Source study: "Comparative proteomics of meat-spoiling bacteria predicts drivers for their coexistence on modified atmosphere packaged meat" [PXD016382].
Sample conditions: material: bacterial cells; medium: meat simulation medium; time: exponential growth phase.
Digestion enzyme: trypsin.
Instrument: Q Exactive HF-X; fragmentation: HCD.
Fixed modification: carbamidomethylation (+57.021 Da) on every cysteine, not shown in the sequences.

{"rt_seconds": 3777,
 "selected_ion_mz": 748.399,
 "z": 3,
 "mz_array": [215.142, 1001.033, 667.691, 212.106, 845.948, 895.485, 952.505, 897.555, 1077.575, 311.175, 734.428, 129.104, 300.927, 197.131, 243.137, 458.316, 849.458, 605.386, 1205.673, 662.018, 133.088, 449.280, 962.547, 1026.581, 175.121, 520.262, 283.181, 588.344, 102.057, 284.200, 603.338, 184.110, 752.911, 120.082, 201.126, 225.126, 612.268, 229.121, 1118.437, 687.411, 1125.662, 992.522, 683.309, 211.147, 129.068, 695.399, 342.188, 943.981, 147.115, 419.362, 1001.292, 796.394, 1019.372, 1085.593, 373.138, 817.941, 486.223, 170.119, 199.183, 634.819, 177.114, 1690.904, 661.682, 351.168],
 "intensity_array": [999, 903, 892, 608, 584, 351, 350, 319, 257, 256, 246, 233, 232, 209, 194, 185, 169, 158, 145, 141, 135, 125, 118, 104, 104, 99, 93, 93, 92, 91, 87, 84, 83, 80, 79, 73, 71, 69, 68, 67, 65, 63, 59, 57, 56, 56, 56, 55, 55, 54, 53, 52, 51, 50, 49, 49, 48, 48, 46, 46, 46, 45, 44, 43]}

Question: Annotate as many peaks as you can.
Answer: a1 at 102.057, imm F at 120.082, y1 at 175.121, PN-28 internal at 184.110, DL-28 internal at 201.126, IP internal at 211.147, PN internal at 212.106, a2 at 215.142, b2-18 at 225.126, DL internal at 229.121, b2 at 243.137, GII internal at 284.200, PNV internal at 311.175, GEDA internal at 373.138, y4 at 458.316, y10^2+ at 603.338, y5 at 605.386, PNVGED internal at 612.268, y18^3+ at 667.691, y12^2+ at 695.399, y6 at 734.428, y13^2+ at 752.911, y15^2+ at 845.948, y7 at 849.458, y16^2+ at 895.485, y17^2+ at 952.505, y8 at 962.547, y18-17^2+ at 992.522, y18^2+ at 1001.033, y9 at 1077.575, y10 at 1205.673

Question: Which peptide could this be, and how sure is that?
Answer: EIPNVGEDALKDLDEFGIIR
Probability: 99%